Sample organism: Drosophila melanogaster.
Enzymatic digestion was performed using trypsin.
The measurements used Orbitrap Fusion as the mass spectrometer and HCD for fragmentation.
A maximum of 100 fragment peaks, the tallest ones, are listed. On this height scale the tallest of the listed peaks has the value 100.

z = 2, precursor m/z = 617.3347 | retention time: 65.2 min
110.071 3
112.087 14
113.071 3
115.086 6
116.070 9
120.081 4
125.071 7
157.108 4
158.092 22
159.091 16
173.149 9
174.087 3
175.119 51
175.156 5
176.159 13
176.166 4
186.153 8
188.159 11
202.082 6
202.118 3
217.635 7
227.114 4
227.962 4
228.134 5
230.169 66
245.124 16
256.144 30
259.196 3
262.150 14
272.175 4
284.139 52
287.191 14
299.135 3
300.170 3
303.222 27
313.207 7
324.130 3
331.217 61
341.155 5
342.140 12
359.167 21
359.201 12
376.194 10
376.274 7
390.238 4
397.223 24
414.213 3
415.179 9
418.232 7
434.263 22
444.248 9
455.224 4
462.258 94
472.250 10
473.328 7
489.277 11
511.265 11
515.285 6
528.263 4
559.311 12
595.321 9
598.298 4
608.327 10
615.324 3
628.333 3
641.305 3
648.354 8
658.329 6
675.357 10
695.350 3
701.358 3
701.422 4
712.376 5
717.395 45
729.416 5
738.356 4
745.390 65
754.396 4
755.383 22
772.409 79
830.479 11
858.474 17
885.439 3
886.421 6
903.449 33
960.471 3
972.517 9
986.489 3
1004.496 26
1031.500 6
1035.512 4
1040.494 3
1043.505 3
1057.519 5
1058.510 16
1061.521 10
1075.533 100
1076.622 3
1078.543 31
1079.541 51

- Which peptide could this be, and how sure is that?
  (+229.16)-TMPWLNSR (secure, 99%)

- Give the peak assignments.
  y1 at 175.12; y2 at 262.15; y3 at 376.19; y4 at 489.28; y5 at 675.36; y6 at 772.41; y7 at 903.45; b1 at 331.22; b2 at 462.26; b3 at 559.31; b4 at 745.39; b5 at 858.47; b6 at 972.52; y1-H2O at 157.11; y1-NH3 at 158.09; y2-NH3 at 245.12; y3-NH3 at 359.17; y4-NH3 at 472.25; y5-NH3 at 658.33; y6-H2O at 754.40; y6-NH3 at 755.38; y7-H2O at 885.44; y7-NH3 at 886.42; b2-H2O at 444.25; a1 at 303.22; a2 at 434.26; a4 at 717.40; a5 at 830.48; prec-H2O^2 at 608.33; NS-CO internal at 174.09; NS internal at 202.08; LN internal at 228.13; PW-CO internal at 256.14; WL-CO internal at 272.18; PW internal at 284.14; WL internal at 300.17; PWL internal at 397.22; WLN internal at 414.21; MPW internal at 415.18; PWLN internal at 511.27; MPWL internal at 528.26; PWLNS internal at 598.30; R-NH3 immonium at 112.09; W immonium at 159.09; cleaved tag at 230.17